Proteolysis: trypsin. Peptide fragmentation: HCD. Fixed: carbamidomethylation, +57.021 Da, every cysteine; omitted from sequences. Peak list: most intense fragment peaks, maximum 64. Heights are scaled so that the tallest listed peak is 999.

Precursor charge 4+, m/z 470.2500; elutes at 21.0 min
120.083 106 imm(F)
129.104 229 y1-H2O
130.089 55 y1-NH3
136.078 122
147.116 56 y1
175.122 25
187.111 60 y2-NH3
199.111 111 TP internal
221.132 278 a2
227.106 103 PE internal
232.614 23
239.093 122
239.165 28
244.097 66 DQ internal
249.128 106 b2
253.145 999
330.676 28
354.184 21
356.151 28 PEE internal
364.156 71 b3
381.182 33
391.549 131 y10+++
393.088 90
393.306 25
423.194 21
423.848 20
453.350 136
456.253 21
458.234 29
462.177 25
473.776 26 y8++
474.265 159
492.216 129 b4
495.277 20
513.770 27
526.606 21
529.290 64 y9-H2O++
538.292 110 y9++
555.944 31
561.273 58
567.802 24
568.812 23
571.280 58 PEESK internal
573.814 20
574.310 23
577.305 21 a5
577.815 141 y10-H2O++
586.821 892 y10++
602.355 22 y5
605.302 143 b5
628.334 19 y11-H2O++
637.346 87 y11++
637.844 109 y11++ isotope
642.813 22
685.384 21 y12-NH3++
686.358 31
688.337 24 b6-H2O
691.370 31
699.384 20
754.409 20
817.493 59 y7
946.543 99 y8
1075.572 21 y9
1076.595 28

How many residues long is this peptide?
16 residues in total.

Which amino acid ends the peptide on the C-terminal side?
K, that is, lysine.

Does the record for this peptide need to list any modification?
Nope.

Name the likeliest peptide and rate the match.
TFDQLTPEESKERLGK [secure]